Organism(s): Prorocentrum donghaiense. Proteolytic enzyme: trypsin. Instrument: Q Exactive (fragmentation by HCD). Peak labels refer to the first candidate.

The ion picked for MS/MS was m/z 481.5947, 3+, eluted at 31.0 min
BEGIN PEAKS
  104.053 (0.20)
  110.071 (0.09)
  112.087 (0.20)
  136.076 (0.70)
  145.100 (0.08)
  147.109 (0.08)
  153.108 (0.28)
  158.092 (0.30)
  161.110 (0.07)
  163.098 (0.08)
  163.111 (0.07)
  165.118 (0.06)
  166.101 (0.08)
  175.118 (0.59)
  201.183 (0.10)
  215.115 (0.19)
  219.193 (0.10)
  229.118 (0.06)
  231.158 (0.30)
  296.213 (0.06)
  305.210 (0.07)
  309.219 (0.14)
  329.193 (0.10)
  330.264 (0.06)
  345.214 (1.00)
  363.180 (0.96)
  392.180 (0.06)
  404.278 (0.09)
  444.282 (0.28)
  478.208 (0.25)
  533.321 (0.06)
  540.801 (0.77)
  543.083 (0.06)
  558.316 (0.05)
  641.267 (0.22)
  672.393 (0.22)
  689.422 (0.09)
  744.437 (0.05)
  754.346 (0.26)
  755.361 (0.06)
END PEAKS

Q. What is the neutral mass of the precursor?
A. The expression (m/z − 1.00728) × 3 evaluates to 1441.762 Da.

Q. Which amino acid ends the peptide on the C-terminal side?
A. Arginine [R].

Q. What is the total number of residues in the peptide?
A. It has 9 residues.

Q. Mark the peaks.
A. 175.118 y1, 363.180 y3, 478.208 y4, 641.267 y5, 754.346 y6, 231.158 b1(2+), 689.422 b3, 345.214 b3(2+), 540.801 b6(2+), 158.092 y1-17, 215.115 y2-17, 672.393 b3-17, 229.118 internal ID, 392.180 internal DLY, 104.053 immonium M, 112.087 immonium R-17, 136.076 immonium Y, 305.210 intact tag

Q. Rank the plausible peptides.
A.
1. [iTRAQ8plex]-RIDLYDMGR - very high